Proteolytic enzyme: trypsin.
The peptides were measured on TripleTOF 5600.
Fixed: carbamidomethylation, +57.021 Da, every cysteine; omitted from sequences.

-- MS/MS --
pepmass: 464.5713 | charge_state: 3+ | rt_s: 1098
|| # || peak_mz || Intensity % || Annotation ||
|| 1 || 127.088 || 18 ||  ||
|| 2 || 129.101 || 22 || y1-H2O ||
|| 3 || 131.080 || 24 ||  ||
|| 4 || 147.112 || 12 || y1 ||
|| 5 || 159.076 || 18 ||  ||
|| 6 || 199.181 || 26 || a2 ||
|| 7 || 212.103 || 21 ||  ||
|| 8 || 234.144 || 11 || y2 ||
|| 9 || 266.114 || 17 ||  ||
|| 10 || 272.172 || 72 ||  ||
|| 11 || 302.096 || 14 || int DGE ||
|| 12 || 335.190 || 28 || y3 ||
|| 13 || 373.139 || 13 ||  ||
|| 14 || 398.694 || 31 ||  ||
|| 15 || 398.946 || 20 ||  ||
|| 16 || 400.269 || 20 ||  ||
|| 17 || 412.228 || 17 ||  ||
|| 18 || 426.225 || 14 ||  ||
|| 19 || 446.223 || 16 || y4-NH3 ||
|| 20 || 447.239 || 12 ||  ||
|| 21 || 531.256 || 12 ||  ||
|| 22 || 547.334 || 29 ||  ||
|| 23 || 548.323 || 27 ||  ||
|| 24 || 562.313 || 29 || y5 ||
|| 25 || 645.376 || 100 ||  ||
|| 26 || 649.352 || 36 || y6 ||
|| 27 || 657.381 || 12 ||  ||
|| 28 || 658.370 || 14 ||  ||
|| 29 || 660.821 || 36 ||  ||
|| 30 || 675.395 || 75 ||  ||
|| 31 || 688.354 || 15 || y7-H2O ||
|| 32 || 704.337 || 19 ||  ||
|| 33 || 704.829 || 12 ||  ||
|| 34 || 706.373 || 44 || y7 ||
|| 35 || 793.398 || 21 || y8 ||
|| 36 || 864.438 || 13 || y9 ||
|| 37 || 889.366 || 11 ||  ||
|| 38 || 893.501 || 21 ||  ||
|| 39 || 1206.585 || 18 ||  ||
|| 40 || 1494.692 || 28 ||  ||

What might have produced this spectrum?
LLDGEASGSVQTSK - firm, 99%

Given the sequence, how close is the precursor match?
By calculation the m/z is 464.5719, which means an error of -1.4 ppm.

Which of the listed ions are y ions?
y1, y2, y3, y5, y6, y7, y8 and y9.

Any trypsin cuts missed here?
Zero.